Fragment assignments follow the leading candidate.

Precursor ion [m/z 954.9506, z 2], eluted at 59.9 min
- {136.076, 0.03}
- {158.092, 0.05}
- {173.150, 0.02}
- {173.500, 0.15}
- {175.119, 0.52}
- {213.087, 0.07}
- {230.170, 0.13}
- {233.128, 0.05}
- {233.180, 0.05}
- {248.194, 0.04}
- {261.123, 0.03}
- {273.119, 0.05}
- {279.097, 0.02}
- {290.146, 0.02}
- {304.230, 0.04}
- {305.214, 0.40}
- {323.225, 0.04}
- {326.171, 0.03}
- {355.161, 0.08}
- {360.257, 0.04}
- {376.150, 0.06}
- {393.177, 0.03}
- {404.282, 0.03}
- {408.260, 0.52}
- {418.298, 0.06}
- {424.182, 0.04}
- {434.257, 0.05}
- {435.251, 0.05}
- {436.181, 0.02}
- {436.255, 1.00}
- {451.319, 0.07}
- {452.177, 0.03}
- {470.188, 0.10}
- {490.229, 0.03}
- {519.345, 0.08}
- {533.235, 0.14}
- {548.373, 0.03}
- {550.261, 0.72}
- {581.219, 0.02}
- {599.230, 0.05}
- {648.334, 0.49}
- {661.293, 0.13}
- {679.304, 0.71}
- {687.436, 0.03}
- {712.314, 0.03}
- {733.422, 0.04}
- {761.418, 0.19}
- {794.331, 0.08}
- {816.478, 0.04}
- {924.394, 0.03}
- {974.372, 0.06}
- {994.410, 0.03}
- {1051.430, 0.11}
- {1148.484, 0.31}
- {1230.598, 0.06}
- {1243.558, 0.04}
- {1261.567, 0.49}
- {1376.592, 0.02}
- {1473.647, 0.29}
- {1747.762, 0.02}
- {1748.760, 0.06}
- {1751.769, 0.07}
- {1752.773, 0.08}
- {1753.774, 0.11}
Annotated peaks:
436.255 → b1
550.261 → y4
679.304 → y5
175.119 → y1
408.260 → a1
1261.567 → y11
648.334 → b3
305.214 → whole tag
1148.484 → y10
1473.647 → y13
761.418 → b4
533.235 → y4-17
661.293 → y5-18
1051.430 → y9
470.188 → int. PGAED
794.331 → y6
355.161 → int. PGAE
213.087 → int. PD
1230.598 → b9
376.150 → int. PYD
599.230 → int. PGAEDE
233.128 → int. PY-28
273.119 → y2-17
158.092 → y1-17
733.422 → a4
1243.558 → y11-18
136.076 → imm. Y
261.123 → int. PY
326.171 → int. PDL
994.410 → y8
436.181 → y3-17
290.146 → y2
279.097 → int. YD
1376.592 → y12
Ranked matches:
1. [+304.2071]-MPDLPGAEDEPYDR - 99%
Elemental formula: C76[13C]7H126N18[15N]2O29S; Source protein: Kynurenine--oxoglutarate transaminase 1 (Kyat1, Q08415); Location: 351-364; Taxon: Rattus norvegicus; Stretches of unproven order: A7-E8, P11-Y12

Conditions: The sample was prepared from Rattus norvegicus. Conditions of this sample: material: whole brain. The sample was digested using trypsin. The instrument was Orbitrap Fusion, and the fragmentation method was HCD.